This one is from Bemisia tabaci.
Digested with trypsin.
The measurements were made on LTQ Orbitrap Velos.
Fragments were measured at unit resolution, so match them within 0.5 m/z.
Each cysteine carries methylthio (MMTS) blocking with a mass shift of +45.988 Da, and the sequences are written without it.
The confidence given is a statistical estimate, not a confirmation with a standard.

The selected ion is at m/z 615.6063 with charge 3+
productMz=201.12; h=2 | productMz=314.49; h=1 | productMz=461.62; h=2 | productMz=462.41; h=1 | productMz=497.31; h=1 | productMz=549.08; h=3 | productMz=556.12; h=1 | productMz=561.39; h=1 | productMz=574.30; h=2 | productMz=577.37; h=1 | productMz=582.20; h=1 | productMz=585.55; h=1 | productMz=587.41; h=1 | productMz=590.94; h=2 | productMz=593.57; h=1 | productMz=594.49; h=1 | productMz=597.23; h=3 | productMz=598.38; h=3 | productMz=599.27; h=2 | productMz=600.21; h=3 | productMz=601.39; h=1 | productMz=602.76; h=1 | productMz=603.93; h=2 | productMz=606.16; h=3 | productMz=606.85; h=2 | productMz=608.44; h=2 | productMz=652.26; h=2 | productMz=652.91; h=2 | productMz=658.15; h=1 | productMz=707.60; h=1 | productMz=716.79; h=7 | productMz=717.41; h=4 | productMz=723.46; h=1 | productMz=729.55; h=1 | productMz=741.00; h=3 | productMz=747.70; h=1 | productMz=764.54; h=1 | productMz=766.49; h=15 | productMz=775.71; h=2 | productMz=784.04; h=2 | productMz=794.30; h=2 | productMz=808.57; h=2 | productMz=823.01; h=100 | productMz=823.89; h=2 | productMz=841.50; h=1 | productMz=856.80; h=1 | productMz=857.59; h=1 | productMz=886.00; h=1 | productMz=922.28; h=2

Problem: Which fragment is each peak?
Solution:
201.12,b2
461.62,y7++
549.08,y13+++
716.79,y11++
766.49,y12++ or b13-H2O++
823.01,y13++
922.28,y7

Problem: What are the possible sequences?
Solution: TVLVEFYAPWCGHCK (99%)

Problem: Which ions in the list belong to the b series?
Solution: b2.

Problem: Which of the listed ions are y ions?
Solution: y7, y11 and y13.